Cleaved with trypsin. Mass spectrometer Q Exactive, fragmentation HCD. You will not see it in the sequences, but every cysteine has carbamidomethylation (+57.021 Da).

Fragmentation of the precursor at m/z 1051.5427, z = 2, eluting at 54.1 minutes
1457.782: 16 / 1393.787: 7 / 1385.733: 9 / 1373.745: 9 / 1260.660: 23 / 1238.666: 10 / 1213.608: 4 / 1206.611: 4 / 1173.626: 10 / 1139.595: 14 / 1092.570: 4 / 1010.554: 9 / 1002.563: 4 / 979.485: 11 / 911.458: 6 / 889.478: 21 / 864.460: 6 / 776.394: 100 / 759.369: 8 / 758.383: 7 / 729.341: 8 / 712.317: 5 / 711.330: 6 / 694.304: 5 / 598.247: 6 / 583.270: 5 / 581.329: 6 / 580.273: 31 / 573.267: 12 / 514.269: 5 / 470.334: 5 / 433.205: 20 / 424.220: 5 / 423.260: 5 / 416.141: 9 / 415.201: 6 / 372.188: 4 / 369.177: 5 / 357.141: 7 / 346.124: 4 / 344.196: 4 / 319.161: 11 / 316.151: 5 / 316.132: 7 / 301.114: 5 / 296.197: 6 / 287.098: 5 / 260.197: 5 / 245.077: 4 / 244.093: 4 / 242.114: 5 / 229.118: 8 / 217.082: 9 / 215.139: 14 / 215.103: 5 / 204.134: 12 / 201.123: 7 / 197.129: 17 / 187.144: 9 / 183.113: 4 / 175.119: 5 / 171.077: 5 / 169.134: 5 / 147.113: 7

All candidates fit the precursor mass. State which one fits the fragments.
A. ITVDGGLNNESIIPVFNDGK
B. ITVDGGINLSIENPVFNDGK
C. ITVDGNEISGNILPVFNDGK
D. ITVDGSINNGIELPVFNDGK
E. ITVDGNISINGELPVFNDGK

C, namely ITVDGNEISGNILPVFNDGK.

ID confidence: 99%
Assigned peaks:
147.11 → y1
183.11 → int. TV-H2O
187.14 → a2
197.13 → b2-H2O
201.12 → int. TV
204.13 → y2
215.10 → int. VD
215.14 → b2
244.09 → int. NE
287.10 → int. DGN
296.20 → b3-H2O
301.11 → int. GNE
316.15 → int. TVD
319.16 → y3
344.20 → int. PVF
372.19 → int. ISGN
416.14 → int. DGNE
433.21 → y4
573.27 → int. PVFND
580.27 → y5
583.27 → b6-NH3
711.33 → b7-H2O
712.32 → b7-NH3
729.34 → b7
758.38 → y7-H2O
759.37 → y7-NH3
776.39 → y7
889.48 → y8
1002.56 → y9
1173.63 → y11
1213.61 → b12
1260.66 → y12
1373.75 → y13